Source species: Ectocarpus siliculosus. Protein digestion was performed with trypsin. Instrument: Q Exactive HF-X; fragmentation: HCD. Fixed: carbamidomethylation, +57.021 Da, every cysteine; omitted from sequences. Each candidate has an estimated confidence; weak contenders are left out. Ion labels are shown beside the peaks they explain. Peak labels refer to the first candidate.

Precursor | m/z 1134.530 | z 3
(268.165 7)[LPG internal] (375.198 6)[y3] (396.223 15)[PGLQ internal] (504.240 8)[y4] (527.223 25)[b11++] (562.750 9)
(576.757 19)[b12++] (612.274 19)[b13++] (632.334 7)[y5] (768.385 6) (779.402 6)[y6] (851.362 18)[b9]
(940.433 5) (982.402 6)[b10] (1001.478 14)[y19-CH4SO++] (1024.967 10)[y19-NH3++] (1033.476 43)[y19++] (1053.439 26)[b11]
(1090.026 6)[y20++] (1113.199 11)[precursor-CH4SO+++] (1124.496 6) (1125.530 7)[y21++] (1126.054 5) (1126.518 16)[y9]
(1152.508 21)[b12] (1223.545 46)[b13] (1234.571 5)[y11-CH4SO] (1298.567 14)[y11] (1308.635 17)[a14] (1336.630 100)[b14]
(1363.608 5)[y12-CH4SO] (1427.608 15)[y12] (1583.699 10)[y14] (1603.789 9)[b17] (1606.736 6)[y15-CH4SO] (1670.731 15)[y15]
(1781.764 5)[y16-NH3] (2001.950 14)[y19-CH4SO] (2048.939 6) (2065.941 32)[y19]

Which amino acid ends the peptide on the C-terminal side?
Lysine, symbol K.

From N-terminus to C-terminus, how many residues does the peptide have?
The peptide has 33 residues.

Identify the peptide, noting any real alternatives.
GRGGSTGYDMAVALPGLQSGVEGDAEM(+15.99)FKENNK (very strong, 99%)

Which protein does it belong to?
Manganese stabilising protein (PsbO, D8LG03), residues 237 to 269.

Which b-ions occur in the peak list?
b9, b10, b11, b12, b13, b14 and b17.